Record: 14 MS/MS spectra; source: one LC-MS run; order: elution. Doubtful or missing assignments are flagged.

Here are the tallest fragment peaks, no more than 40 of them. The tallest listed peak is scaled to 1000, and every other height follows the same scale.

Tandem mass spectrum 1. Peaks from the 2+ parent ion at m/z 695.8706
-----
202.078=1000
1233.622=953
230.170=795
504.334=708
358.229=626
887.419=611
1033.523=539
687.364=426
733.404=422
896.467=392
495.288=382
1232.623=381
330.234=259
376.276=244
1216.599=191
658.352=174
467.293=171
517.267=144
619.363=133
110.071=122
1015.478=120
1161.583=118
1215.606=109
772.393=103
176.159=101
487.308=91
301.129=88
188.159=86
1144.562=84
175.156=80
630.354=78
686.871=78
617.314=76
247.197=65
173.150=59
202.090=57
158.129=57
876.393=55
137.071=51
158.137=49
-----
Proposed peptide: [+229.1629]-QHYNDQK[+229.1629]
Confidence in the match: 90%
Monoisotopic mass: 1389.7407 Da
Precursor mass error: -10.1 ppm
Bond coverage: 6 of 6
Order taken from the database: none
Peak identities: 110.07 (H immonium), 230.17 (whole tag), 301.13 (HY internal), 330.23 (a1), 358.23 (b1), 376.28 (y1), 467.29 (a2), 487.31 (y2-NH3), 495.29 (b2), 504.33 (y2), 517.27 (y6^2), 619.36 (y3), 630.35 (a3), 658.35 (b3), 686.87 (p-H2O^2), 687.36 (p-NH3^2), 733.40 (y4), 772.39 (b4), 887.42 (b5), 896.47 (y5), 1015.48 (b6), 1033.52 (y6)

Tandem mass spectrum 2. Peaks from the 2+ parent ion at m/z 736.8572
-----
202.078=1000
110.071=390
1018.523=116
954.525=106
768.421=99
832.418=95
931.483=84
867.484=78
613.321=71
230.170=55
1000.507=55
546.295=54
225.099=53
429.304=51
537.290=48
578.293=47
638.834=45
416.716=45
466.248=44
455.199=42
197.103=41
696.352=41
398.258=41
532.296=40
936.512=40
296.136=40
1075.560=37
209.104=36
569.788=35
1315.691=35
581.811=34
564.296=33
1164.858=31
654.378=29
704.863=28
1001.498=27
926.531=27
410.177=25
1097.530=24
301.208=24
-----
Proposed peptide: [+229.1629]-AM[+15.9949]VGNNVSHANN
Confidence in the match: 70%
Also possible: something unlisted (confidence 30%)
Peak identities: 110.07 (H immonium), 230.17 (whole tag), 296.14 (SHA internal), 301.21 (b1), 410.18 (SHAN internal), 455.20 (y4), 578.29 (b9^2), 654.38 (b5-CH4SO), 704.86 (p-CH4SO^2), 768.42 (b6-CH4SO), 832.42 (b6), 867.48 (b7-CH4SO), 931.48 (b7), 954.53 (b8-CH4SO), 1000.51 (b8-H2O), 1001.50 (b8-NH3), 1018.52 (b8)

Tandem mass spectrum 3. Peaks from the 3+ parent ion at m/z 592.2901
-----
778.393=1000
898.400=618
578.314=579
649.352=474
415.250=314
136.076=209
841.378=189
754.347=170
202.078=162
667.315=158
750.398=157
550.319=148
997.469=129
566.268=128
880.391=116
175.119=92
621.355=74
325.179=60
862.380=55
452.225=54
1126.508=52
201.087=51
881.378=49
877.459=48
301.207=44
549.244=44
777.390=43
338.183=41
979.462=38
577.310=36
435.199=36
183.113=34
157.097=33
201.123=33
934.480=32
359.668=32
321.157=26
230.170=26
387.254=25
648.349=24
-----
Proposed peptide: unassigned

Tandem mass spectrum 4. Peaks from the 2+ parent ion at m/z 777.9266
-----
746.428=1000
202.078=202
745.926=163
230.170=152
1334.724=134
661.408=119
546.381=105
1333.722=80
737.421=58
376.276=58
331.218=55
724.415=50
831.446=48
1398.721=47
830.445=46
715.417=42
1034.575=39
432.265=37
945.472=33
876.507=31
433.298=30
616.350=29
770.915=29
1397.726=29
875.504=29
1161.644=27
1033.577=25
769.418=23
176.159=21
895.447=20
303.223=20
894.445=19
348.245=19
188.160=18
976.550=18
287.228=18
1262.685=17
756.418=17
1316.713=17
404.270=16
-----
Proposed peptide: [+229.1629]-TTM[+15.9949]TVN[+0.9840]DLGK[+229.1629]
Confidence in the match: 98%
Monoisotopic mass: 1553.8377 Da
Precursor mass error: +0.6 ppm
Bond coverage: 8 of 9
Protein match: DinB family protein (EU348_14585, A0A411DPV2)
Position in protein: 147-156
Order taken from the database: V5-N6
Peak identities: 230.17 (whole tag), 303.22 (a1), 331.22 (b1), 376.28 (y1), 404.27 (a2), 432.27 (b2), 433.30 (y2), 546.38 (y3), 616.35 (b4-CH4SO), 661.41 (y4), 715.42 (b5-CH4SO), 745.93 (p-CH4SO^2), 769.42 (p-NH3^2), 830.45 (b6-CH4SO), 831.45 (b6-CH4SO M+1), 875.50 (y6), 876.51 (y6 M+1), 894.45 (b6), 895.45 (b6 M+1), 945.47 (b7-CH4SO), 976.55 (y7)

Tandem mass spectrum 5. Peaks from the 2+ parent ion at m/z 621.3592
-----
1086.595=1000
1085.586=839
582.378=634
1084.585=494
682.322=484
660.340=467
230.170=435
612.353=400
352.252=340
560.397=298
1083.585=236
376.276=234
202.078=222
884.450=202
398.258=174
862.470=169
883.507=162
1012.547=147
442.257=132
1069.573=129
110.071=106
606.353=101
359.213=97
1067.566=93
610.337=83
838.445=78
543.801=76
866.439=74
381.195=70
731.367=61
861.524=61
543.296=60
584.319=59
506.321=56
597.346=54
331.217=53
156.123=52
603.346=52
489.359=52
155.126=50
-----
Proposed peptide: [+229.1629]-ESVDALK[+229.1629] plus a sodium ion in place of a proton (+21.982 Da), site not determined
Confidence in the match: 90%
Peak identities: 230.17 (whole tag), 331.22 (a1), 359.21 (b1), 376.28 (y1), 442.26 (y6^2), 489.36 (y2), 560.40 (y3), 612.35 (p-H2O^2), 682.32 (b4), 838.45 (a6), 866.44 (b6), 883.51 (y6)

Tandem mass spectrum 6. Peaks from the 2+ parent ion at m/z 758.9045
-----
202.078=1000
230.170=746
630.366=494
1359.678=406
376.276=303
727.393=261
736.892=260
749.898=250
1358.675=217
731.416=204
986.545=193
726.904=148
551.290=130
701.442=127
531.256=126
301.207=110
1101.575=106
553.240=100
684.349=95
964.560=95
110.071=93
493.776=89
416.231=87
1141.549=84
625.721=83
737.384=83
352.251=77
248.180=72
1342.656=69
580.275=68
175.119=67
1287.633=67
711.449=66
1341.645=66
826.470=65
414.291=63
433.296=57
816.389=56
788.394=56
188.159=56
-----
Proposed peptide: none found

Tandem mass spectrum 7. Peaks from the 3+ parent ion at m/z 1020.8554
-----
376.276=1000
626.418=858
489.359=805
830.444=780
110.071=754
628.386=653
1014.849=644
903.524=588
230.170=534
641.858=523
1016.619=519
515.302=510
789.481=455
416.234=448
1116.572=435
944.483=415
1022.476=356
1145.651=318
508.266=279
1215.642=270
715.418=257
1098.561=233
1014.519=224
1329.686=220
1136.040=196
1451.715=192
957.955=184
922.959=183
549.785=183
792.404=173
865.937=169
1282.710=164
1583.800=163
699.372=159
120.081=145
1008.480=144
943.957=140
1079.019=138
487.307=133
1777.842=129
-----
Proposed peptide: [+229.1629]-GEVLSDNATVNFGEDHELNYHLK[+229.1629] at M+1
Confidence in the match: 99%
Monoisotopic mass: 3058.5402 Da
Bond coverage: 19 of 22
Protein match: Large ribosomal subunit protein bL21 (rplU, A0A411DPG2)
Position in protein: 119-141
Order taken from the database: G1-E2, A8-T9, G13-E14
Peak identities: 110.07 (H immonium), 120.08 (F immonium), 230.17 (whole tag), 376.28 (y1), 416.23 (b2), 487.31 (a3), 489.36 (y2), 515.30 (b3), 626.42 (y3), 628.39 (b4), 641.86 (y8^2), 699.37 (y9^2), 715.42 (b5), 789.48 (y4), 792.40 (y11^2), 830.44 (b6), 865.94 (y12^2), 903.52 (y5), 922.96 (y13^2), 944.48 (b7), 957.96 (b16^2), 1014.52 (p-H2O^3), 1014.85 (p-NH3^3), 1022.48 (b17^2), 1079.02 (b18^2), 1098.56 (b9-H2O), 1116.57 (b9), 1136.04 (b19^2), 1145.65 (y7), 1215.64 (b10), 1282.71 (y8), 1329.69 (b11), 1583.80 (y11), 1777.84 (b15)

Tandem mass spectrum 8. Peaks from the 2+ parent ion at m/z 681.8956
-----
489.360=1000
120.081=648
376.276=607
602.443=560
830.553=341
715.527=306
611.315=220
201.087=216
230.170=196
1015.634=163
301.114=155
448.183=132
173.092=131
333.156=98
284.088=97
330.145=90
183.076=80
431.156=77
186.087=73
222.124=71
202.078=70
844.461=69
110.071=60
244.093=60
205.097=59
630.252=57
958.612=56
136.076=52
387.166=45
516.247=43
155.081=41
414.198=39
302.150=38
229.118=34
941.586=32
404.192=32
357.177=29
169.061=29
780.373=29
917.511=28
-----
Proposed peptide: EAFGQDLILK[+229.1629]
Confidence in the match: 99%
Monoisotopic mass: 1361.7758 Da
Precursor mass error: +0.7 ppm
Bond coverage: 8 of 9
Order taken from the database: E1-A2
Peak identities: 120.08 (F immonium), 173.09 (a2), 183.08 (b2-H2O), 186.09 (GQ internal), 201.09 (b2), 205.10 (FG internal), 229.12 (DL internal), 230.17 (whole tag), 244.09 (QD internal), 301.11 (GQD internal), 330.15 (b3-H2O), 333.16 (FGQ internal), 357.18 (QDL internal), 376.28 (y1), 387.17 (b4-H2O), 404.19 (AFGQ internal), 414.20 (GQDL internal), 448.18 (FGQD internal), 489.36 (y2), 602.44 (y3), 630.25 (b6-H2O), 715.53 (y4), 830.55 (y5), 941.59 (y6-NH3), 958.61 (y6), 1015.63 (y7)

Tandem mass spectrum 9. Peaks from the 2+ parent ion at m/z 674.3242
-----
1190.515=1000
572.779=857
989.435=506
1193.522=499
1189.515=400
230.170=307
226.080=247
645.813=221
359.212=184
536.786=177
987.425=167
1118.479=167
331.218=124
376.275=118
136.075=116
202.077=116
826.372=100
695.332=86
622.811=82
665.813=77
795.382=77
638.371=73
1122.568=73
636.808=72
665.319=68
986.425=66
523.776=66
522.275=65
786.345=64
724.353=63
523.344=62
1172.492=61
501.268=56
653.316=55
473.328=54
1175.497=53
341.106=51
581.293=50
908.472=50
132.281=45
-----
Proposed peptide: unidentified

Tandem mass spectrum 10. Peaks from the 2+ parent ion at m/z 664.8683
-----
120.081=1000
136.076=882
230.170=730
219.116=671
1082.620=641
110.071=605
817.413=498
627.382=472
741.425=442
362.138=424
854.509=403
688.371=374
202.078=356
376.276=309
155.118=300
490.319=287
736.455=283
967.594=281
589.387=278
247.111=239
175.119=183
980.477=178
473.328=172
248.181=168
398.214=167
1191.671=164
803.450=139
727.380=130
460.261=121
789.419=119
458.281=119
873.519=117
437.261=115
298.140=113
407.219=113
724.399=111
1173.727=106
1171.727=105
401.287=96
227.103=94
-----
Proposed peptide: M[+15.9949]VDLLNPEILR
Confidence in the match: 99%
Monoisotopic mass: 1327.7170 Da
Precursor mass error: +3.8 ppm
Bond coverage: 7 of 10
Protein match: Adenylosuccinate synthetase (purA, A0A1Z3VX87)
Position in protein: 147-157
Order taken from the database: M1-V2, P7-E8
Peak identities: 175.12 (y1), 219.12 (a2), 247.11 (b2), 298.14 (b3-CH4SO), 362.14 (b3), 401.29 (y3), 627.38 (y5), 724.40 (y6-NH3), 741.43 (y6), 854.51 (y7), 967.59 (y8), 1082.62 (y9)

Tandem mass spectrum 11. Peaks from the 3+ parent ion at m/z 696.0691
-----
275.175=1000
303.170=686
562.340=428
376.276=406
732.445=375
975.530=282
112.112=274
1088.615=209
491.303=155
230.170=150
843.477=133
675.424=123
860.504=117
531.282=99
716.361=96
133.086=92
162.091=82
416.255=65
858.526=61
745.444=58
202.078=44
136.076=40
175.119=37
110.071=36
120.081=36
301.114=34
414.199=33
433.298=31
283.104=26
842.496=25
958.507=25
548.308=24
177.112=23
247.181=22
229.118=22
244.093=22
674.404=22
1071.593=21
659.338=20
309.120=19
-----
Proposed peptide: [+229.1629]-LPAYAIPASDPSLQGK[+229.1629]
Confidence in the match: 55%
Also possible: something unlisted (confidence 45%)
Peak identities: 136.08 (Y immonium), 230.17 (whole tag), 376.28 (y1), 433.30 (y2), 674.40 (b4), 745.44 (b5), 858.53 (b6)

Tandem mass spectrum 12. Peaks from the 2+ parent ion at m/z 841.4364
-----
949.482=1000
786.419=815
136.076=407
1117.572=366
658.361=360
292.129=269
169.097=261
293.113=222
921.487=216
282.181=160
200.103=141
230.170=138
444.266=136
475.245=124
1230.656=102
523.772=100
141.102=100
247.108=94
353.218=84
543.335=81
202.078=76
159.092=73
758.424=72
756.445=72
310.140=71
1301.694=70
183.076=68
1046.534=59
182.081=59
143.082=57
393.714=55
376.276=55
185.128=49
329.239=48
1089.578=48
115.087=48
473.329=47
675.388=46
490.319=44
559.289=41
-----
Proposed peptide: [+229.1629]-VDVDQYPAIAAQY
Confidence in the match: 50%
Also possible: [+229.1629]-VDVDQYPALAAQY (confidence 50%)
The sequence fits with Ile and with Leu.
Peak identities, taking the likeliest candidate: 115.09 (AA-CO internal), 136.08 (Y immonium), 141.10 (PA-CO internal), 143.08 (AA internal), 169.10 (PA internal), 182.08 (y1), 185.13 (AI internal), 200.10 (AQ internal), 230.17 (whole tag), 282.18 (PAI internal), 292.13 (y2-H2O), 293.11 (y2-NH3), 310.14 (y2), 329.24 (b1), 353.22 (PAIA internal), 444.27 (b2), 543.34 (b3), 658.36 (b4), 758.42 (a5), 786.42 (b5), 921.49 (a6), 949.48 (b6), 1046.53 (b7), 1089.58 (a8), 1117.57 (b8), 1230.66 (b9), 1301.69 (b10)

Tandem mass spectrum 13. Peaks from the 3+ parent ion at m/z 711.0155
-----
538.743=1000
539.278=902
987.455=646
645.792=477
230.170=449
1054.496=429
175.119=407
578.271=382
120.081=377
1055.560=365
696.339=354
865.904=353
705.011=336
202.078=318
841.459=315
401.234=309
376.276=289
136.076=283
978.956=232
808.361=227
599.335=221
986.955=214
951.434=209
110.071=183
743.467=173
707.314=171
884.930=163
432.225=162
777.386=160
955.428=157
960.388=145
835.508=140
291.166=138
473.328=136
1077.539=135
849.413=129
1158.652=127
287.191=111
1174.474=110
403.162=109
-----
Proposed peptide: [+229.1629]-GNPTIEVDVFTESGAMGR plus a sodium ion in place of a proton (+21.982 Da), site not determined
Confidence in the match: 90%
Protein match: Enolase (eno, A0A0N0IVD7)
Position in protein: 17-34
Peak identities: 120.08 (F immonium), 175.12 (y1), 230.17 (whole tag), 287.19 (b1), 401.23 (b2), 578.27 (y6), 599.34 (b4), 645.79 (y12^2), 705.01 (p-H2O^3), 707.31 (y7), 808.36 (y8), 841.46 (b6), 865.90 (y16^2), 955.43 (y9), 1054.50 (y10), 1077.54 (b8), 1174.47 (y11-NH3)

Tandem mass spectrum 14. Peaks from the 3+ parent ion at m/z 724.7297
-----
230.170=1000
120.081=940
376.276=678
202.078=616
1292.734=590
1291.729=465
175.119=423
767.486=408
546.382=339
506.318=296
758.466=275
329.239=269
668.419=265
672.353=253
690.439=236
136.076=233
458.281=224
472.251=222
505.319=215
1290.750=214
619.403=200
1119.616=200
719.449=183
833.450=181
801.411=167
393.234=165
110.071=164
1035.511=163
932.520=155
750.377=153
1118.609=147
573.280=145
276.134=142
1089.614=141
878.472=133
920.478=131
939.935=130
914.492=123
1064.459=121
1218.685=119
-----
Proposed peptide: [+229.1629]-VEPIVIEQN[+0.9840]GLGEELFR
Confidence in the match: 65%
Also possible: something unlisted (confidence 35%)
Peak identities: 120.08 (F immonium), 175.12 (y1), 230.17 (whole tag), 329.24 (b1), 458.28 (b2), 573.28 (y10-H2O^2), 668.42 (b4), 750.38 (y6), 767.49 (b5), 920.48 (y8), 1035.51 (y9)

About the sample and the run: Biological source: Chryseobacterium sp. P567. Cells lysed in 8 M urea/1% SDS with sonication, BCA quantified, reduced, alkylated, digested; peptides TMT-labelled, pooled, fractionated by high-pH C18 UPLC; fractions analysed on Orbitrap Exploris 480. Experimental condition: strain: WX1; material: cells; time: 24 h; medium: doxycycline degradation medium. Protease used: trypsin. Instrument: Orbitrap Exploris 480; fragmentation: HCD.